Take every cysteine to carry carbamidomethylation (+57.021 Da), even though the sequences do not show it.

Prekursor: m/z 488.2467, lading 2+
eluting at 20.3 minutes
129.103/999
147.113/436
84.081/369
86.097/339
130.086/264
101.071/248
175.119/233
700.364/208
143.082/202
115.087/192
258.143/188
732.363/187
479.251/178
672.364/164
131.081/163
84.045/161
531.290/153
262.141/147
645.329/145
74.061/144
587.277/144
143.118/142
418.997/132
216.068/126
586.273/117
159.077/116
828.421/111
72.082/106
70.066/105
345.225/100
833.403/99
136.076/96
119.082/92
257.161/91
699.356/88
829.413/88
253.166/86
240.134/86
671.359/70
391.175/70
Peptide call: AATSNGEIGR - 99%
Mods: none
Share of listed intensity explained: 27%
Protein: Plastid lipid-associated protein/fibrillin conserved domain-containing protein (Esi_0077_0002, D8LSU5)
Species: Ectocarpus siliculosus
Precursor neutral mass: 974.479 Da
Peak identities:
129.103/999 ?
147.113/436 ?
84.081/369 ?
86.097/339 Imm-L/I
130.086/264 ?
101.071/248 ?
175.119/233 y1
700.364/208 ?
143.082/202 b2
115.087/192 a2
258.143/188 ?
732.363/187 y7
479.251/178 ?
672.364/164 ?
131.081/163 ?
84.045/161 Imm-E-18
531.290/153 y5
262.141/147 ?
645.329/145 y6
74.061/144 Imm-T
587.277/144 ?
143.118/142 ?
418.997/132 ?
216.068/126 ?
586.273/117 ?
159.077/116 ?
828.421/111 ?
72.082/106 ?
70.066/105 ?
345.225/100 y3
833.403/99 y8
136.076/96 ?
119.082/92 ?
257.161/91 ?
699.356/88 ?
829.413/88 ?
253.166/86 ?
240.134/86 ?
671.359/70 ?
391.175/70 ?

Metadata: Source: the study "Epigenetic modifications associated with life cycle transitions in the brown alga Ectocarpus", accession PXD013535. Source species: Ectocarpus siliculosus. Conditions of this sample: strain: Ec32; material: histones from isolated nuclei; extract: acid-extracted histones, SDS-PAGE gel band, protease digest. The enzyme used for digestion was trypsin. Instrument: Q Exactive HF-X, HCD.